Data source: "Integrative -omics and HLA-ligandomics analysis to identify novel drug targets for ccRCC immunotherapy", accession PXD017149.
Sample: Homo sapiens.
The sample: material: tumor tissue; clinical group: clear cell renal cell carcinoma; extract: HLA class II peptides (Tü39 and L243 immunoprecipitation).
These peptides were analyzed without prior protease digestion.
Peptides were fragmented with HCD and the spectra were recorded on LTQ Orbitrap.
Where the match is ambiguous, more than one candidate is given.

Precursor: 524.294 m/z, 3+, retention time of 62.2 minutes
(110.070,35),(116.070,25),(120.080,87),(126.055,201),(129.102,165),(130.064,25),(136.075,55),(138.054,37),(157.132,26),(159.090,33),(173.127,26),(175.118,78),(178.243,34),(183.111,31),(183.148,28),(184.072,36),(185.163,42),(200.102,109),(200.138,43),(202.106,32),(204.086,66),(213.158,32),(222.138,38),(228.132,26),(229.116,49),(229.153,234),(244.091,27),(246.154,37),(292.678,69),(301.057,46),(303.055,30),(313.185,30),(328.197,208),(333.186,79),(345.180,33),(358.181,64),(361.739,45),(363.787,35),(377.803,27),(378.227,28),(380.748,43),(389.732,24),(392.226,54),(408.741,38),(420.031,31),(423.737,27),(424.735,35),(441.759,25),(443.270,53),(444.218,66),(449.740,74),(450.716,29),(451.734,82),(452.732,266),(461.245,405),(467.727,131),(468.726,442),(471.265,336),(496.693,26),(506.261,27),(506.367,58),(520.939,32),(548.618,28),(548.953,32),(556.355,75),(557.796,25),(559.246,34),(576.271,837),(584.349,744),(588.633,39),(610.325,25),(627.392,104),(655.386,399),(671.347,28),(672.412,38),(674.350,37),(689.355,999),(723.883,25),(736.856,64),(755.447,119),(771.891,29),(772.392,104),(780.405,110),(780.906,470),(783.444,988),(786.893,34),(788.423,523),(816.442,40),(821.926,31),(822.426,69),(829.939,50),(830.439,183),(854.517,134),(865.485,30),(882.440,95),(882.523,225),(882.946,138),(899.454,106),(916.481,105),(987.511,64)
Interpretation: RNSILAQVLDQSAR, high, 99%
Modified residues: none | Bonds covered: 11 of 13 | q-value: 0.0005 | Source protein: Programmed cell death protein 5 (PDCD5, O14737) | Residues: 40-53 | Measured neutral mass: 1569.860 Da | Residues the ladder does not order: R1-S3
Assigned peaks:
- 175.118: y1
- 185.163: VL-CO internal
- 200.102: AQ internal
- 200.138: QV-CO internal
- 213.158: VL internal
- 228.132: QV internal
- 229.116: LD internal
- 244.091: DQ internal
- 246.154: y2
- 292.678: b5^2
- 313.185: LAQ internal
- 328.197: b6^2
- 333.186: y3
- 345.180: y6^2
- 358.181: b3
- 392.226: b7^2
- 441.759: b8^2
- 443.270: a4
- 444.218: y4-NH3
- 449.740: y8-H2O^2
- 461.245: y4
- 471.265: b4
- 556.355: a5
- 559.246: y5-NH3
- 576.271: y5
- 584.349: b5
- 627.392: a6
- 655.386: b6
- 671.347: y6-H2O
- 689.355: y6
- 755.447: a7
- 783.444: b7
- 788.423: y7
- 865.485: b8-NH3
- 899.454: y8-NH3
- 916.481: y8
- 987.511: y9